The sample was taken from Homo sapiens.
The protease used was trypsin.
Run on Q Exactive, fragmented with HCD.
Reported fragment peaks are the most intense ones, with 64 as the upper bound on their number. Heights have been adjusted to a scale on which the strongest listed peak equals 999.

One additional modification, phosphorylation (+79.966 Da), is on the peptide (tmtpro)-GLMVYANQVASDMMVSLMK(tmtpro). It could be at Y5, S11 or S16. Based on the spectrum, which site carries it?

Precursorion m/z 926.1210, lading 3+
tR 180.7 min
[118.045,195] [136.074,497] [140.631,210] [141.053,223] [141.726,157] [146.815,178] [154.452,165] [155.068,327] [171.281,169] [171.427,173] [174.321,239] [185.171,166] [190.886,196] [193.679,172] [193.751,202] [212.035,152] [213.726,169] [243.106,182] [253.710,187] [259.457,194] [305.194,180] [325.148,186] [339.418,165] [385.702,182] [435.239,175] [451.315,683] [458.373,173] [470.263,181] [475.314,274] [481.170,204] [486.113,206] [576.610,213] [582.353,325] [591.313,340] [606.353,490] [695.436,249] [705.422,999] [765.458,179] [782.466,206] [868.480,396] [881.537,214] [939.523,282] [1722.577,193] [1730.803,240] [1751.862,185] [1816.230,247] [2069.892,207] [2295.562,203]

S11 is the modified position, so the peptide reads (tmtpro)-GLMVYANQVAS(ph)DMMVSLMK(tmtpro). y4 at 782.466 and y5 at 881.537 will fit S11 but will not fit S16. Agreement with b5 at 868.480 and b6 at 939.523 is found for S11 but not for Y5.

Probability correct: 0.99
Fragment annotation:
705.422  b4
451.315  y1
136.074  imm(Y)
606.353  b3
868.480  b5
582.353  y2
939.523  b6
475.314  b2
695.436  y3
881.537  y5
782.466  y4
243.106  int(NQ)